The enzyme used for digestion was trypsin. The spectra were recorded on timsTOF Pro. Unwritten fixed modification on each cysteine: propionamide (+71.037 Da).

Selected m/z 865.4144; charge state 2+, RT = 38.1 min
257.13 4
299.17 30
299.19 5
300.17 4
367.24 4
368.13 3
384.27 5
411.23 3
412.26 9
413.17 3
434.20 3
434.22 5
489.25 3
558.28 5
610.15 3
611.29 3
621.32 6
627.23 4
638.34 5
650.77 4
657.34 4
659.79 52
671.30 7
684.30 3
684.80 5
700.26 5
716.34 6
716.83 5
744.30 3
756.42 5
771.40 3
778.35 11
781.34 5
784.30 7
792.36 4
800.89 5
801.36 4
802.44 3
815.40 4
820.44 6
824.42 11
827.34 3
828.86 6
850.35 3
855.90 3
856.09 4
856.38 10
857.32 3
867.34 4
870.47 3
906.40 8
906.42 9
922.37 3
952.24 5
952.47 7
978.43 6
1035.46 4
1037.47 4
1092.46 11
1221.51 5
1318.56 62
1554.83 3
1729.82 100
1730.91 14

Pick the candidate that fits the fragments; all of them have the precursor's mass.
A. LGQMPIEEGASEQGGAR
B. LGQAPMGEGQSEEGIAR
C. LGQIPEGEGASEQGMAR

C. b and y ions matched in the spectrum: 2 for A, 2 for B and 14 for C.

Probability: 99%
Peak assignments: 299.17 (b_3), 412.26 (b_4), 413.17 (int PEGE), 434.22 (y_4), 621.32 (b_6-17), 638.34 (b_6), 650.77 (y_13-18^2), 659.79 (y_13^2), 716.34 (y_14^2), 778.35 (y_7), 824.42 (b_8), 906.40 (y_9), 952.47 (b_10), 1035.46 (y_10), 1092.46 (y_11), 1221.51 (y_12), 1318.56 (y_13), 1729.82 (p)